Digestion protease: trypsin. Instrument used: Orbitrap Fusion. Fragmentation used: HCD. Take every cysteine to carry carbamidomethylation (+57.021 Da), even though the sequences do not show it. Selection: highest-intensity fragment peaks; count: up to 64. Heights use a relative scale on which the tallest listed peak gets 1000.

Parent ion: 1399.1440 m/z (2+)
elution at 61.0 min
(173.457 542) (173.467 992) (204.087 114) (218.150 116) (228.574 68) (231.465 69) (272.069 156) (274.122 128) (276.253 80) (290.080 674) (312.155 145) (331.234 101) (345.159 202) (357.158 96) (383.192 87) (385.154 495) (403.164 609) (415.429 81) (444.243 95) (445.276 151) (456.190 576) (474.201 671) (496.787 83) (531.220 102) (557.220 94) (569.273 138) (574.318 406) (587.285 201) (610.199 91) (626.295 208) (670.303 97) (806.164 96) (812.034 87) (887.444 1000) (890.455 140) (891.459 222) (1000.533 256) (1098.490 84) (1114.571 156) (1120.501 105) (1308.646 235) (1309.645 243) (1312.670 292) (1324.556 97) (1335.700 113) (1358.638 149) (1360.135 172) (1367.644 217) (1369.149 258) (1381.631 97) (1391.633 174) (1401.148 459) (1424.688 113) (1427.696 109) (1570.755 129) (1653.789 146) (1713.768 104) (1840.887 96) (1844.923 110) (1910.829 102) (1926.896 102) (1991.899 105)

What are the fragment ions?
218.150 (y2 +AK), 331.234 (y3 +L), 445.276 (y4 +N), 574.318 (y5 +E), 887.444 (y8 +PTD), 1000.533 (y9 +L), 1114.571 (y10 +N), 1308.646 (y12 +GH), 1570.755 (y14 +FD), 290.080 (b2 +EC), 403.164 (b3 +I), 474.201 (b4 +A), 587.285 (b5 +L), 1910.829 (b17), 1653.789 (y15-CH4SO), 272.069 (b2-H2O), 385.154 (b3-H2O), 456.190 (b4-H2O), 569.273 (b5-H2O), 626.295 (b6-H2O), 274.122 (internal CI), 345.159 (internal CIA), 557.220 (internal PTDEN), 670.303 (internal PTDENL), 1309.645 (y12 iso1)

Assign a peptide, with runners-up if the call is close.
ECIALGYSSVM(ox)FDGHNLPTDENLAK
P(correct): 99%

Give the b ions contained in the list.
b2, b3, b4, b5 and b17.